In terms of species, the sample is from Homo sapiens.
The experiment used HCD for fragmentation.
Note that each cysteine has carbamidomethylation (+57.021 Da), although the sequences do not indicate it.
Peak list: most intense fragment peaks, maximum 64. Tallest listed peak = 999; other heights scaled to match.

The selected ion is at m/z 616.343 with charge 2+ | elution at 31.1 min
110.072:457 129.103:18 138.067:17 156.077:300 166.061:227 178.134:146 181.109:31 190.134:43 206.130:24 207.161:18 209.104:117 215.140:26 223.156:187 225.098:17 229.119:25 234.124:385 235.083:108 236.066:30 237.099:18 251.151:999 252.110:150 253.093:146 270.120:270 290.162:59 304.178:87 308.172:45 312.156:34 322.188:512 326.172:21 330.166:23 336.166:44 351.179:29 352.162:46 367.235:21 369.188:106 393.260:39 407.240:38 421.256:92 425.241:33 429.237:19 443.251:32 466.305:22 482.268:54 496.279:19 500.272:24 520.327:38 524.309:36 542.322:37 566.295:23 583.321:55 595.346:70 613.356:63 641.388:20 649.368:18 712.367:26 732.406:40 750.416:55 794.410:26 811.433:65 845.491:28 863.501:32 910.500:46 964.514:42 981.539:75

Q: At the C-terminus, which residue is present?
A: Histidine, symbol H.

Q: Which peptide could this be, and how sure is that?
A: LHAVVETLVNH - 99%

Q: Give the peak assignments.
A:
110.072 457 imm(H)
129.103 18 ?
138.067 17 y1-H2O
156.077 300 y1
166.061 227 ?
178.134 146 ?
181.109 31 HA-CO internal
190.134 43 ?
206.130 24 ?
207.161 18 ?
209.104 117 HA internal
215.140 26 TL internal
223.156 187 a2
225.098 17 ?
229.119 25 VE internal
234.124 385 ?
235.083 108 ?
236.066 30 ?
237.099 18 ?
251.151 999 b2
252.110 150 y2-H2O
253.093 146 y2-NH3
270.120 270 y2
290.162 59 ?
304.178 87 b3-H2O
308.172 45 HAV internal
312.156 34 VET-H2O internal
322.188 512 b3
326.172 21 ?
330.166 23 VET internal
336.166 44 ?
351.179 29 y3-H2O
352.162 46 y3-NH3
367.235 21 ?
369.188 106 y3
393.260 39 a4
407.240 38 HAVV internal
421.256 92 b4
425.241 33 ?
429.237 19 VVET internal
443.251 32 VETL internal
466.305 22 ?
482.268 54 y4
496.279 19 ?
500.272 24 ?
520.327 38 b5
524.309 36 ?
542.322 37 ?
566.295 23 y5-NH3
583.321 55 y5
595.346 70 ?
613.356 63 ?
641.388 20 ?
649.368 18 b6
712.367 26 y6
732.406 40 b7-H2O
750.416 55 b7
794.410 26 y7-NH3
811.433 65 y7
845.491 28 b8-H2O
863.501 32 b8
910.500 46 y8
964.514 42 y9-NH3
981.539 75 y9

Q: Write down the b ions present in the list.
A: b2, b3, b4, b5, b6, b7 and b8.